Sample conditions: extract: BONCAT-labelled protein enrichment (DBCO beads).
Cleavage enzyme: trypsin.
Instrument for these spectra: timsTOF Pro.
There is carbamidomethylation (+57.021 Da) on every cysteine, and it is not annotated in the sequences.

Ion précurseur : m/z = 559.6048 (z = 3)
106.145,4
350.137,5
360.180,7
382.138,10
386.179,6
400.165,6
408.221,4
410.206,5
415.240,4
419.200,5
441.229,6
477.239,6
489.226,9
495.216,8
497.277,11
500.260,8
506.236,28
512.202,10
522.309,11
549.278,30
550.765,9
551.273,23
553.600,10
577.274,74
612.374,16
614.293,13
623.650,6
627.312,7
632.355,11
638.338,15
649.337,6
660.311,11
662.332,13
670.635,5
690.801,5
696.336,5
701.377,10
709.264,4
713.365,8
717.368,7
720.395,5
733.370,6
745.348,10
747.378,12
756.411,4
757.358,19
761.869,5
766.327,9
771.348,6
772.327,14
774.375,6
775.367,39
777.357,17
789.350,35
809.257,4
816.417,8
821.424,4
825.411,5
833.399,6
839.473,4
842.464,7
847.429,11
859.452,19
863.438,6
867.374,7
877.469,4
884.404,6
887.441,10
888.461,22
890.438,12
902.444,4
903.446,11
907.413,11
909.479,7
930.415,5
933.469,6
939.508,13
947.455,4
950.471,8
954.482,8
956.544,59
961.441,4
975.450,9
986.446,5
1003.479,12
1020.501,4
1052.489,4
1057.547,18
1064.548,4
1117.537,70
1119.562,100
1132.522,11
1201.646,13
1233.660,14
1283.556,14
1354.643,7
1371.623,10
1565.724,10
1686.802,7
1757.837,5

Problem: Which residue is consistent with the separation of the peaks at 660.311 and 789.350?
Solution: The observed gap, 129.039, agrees with the residue mass of glutamate (E), 129.043.

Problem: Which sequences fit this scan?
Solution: RDFSAPTLEDHFNK (secure, 99%)

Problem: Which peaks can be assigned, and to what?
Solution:
386.179  y6-H2O^2
408.221  y3
419.200  b3
495.216  int(LEDH)
506.236  b4
549.278  a5
550.765  y9^2
553.600  parent-H2O^3
577.274  b5
660.311  y5
747.378  a7
757.358  b7-H2O
771.348  y6-H2O
772.327  y6-NH3
775.367  b7
789.350  y6
888.461  b8
902.444  y7
986.446  y8-NH3
1003.479  y8
1132.522  b10

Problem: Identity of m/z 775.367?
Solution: That's b7 at m/z 775.367, in other words the first 7 residues (RDFSAPT), charge 1+.